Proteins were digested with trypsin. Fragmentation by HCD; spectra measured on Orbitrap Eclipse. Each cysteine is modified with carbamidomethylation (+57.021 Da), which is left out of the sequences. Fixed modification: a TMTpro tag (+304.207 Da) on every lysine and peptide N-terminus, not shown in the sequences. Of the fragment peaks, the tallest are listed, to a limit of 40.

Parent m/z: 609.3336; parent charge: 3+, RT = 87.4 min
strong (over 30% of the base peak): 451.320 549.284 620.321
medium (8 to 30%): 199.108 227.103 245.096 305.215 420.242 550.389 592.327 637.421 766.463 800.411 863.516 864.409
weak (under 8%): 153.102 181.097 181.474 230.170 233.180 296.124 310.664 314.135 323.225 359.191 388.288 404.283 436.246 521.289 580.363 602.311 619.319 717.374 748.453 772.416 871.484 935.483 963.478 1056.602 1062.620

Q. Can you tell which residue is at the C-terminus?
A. Lysine [K].

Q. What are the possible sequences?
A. N(+0.98)EAPM(+15.99)VPESVK (0.99)

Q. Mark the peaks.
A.
m/z 451.320: y1
m/z 550.389: y2
m/z 637.421: y3
m/z 766.463: y4
m/z 863.516: y5
m/z 420.242: b1
m/z 549.284: b2
m/z 620.321: b3
m/z 717.374: b4
m/z 864.409: b5
m/z 963.478: b6
m/z 748.453: y4-H2O
m/z 602.311: b3-H2O
m/z 800.411: b5-CH4SO
m/z 521.289: a2
m/z 592.327: a3
m/z 935.483: a6
m/z 199.108: PE-CO internal
m/z 227.103: PE internal
m/z 245.096: PM(+15.99) internal
m/z 296.124: PES-H2O internal
m/z 314.135: PES internal
m/z 305.215: intact tag

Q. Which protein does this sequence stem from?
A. Microtubule-associated protein 6 (Map6, Q7TSJ2, Mus musculus), residues 751 to 761.

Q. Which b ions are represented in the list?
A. b1, b2, b3, b4, b5 and b6.